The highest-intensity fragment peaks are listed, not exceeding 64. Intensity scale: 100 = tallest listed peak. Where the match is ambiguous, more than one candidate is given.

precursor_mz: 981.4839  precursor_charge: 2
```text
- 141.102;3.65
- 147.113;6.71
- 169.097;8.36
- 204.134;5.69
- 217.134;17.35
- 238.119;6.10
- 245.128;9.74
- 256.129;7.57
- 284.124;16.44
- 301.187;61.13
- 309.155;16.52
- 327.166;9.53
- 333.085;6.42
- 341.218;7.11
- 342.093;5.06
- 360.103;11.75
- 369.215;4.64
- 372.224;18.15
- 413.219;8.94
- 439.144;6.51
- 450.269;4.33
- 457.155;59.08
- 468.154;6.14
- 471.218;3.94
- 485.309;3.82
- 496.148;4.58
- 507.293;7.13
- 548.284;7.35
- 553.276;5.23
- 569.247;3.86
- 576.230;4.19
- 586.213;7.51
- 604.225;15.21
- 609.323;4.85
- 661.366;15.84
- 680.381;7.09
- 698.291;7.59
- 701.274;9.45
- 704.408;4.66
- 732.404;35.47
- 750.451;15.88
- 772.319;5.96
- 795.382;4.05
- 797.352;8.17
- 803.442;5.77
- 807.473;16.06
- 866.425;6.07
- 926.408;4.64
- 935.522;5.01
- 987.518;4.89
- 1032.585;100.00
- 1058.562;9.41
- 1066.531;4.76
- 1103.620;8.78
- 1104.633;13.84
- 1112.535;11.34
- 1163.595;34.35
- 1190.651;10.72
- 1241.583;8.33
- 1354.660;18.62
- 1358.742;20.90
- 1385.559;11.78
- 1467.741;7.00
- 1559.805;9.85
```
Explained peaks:
y1 +K 147.113
y2 +G 204.134
y3 +P 301.187
y4 +A 372.224
y5 +L 485.309
y8 +PPA 750.451
y9 +G 807.473
y11 +GA 935.522
y12 +P 1032.585
y13 +A 1103.620
y14 +S 1190.651
y16 +PA 1358.742
b3 +(ac)-SDD 360.103
b4 +P 457.155
b5 +F 604.225
b6 +P 701.274
b7 +A 772.319
b3-H2O 342.093
b4-H2O 439.144
b5-H2O 586.213
a5 576.230
internal PA-CO 141.102
internal PA 169.097
internal PF-CO 217.134
internal PAS-H2O 238.119
internal PF 245.128
internal PAS 256.129
internal PASA 327.166
internal PFPA 413.219
internal PPALA 450.269
internal PALAPG 507.293
Putative peptide: (ac)-SDDPFPASAPGAGPPALAPGK (confidence 99%)
Elemental formula: C88H132N22O29 | Calculated mass: 1960.9531 Da | Precursor error: +0.1 ppm | Share of listed intensity explained: 60% | Neutral mass: 1960.953 Da | Order taken from the database: S1-D3, G11-A12, P14-A16

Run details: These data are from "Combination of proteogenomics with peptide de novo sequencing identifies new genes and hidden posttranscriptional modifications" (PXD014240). The sample material stems from Sordaria macrospora. Experimental condition: strain: R19027 (wild type); genotype: wild type; genome: PRJNA391581; material: mycelium; time: 7 days; medium: BMM liquid medium; method: trypsin digestion, pH 8. Peptides were generated by digestion with trypsin.